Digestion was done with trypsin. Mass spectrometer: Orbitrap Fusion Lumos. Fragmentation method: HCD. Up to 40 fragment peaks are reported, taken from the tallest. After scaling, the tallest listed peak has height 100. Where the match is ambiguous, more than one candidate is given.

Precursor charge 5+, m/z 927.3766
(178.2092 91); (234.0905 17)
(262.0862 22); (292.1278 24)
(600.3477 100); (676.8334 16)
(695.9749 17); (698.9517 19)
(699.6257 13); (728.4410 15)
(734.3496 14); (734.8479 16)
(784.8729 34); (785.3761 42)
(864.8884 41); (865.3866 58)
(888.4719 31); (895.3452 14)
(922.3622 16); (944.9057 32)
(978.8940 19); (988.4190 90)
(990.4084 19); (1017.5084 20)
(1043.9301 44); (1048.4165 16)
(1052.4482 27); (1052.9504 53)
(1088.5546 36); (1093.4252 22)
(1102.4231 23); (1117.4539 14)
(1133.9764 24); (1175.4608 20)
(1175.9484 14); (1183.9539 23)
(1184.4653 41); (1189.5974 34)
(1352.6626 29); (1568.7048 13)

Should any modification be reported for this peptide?
Yes. Modification list: carbamidomethylation on C1, carbamidomethylation on C11, carbamidomethylation on C13, carbamidomethylation on C17, carbamidomethylation on C23, carbamidomethylation on C24 and carbamidomethylation on C31.

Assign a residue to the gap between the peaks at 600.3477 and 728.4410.
Difference 128.0933, in line with lysine (K) (residue mass 128.0950).

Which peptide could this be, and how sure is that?
C(cam)TEGFNADKKC(cam)QC(cam)DELC(cam)SYYQSC(cam)C(cam)TDYTAEC(cam)KPQVTR [very high]

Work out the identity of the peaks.
600.3477,y5
728.4410,y6
888.4719,y7
1017.5084,y8
1088.5546,y9
1189.5974,y10
1352.6626,y11
676.8334,y11²⁺
734.3496,y12²⁺
784.8729,y13²⁺
864.8884,y14²⁺
944.9057,y15²⁺
988.4190,y16²⁺
1052.4482,y17²⁺
1133.9764,y18²⁺
262.0862,b2
922.3622,b15²⁺
978.8940,b16²⁺
1102.4231,b18²⁺
1183.9539,b19²⁺
1043.9301,y17-NH3²⁺
1093.4252,b18-H2O²⁺
1175.4608,b19-NH3²⁺
234.0905,a2
292.1278,int. YQ
734.8479,y12²⁺ 13C
785.3761,y13²⁺ 13C
865.3866,y14²⁺ 13C
1052.9504,y17²⁺ 13C
1184.4653,b19²⁺ 13C

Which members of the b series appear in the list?
b2, b15, b16, b18 and b19.

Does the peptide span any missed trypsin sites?
After K9 and K10; 2 in total.

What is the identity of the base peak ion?
The m/z 600.3477 peak is y5, meaning the last 5 residues (PQVTR), charge 1+.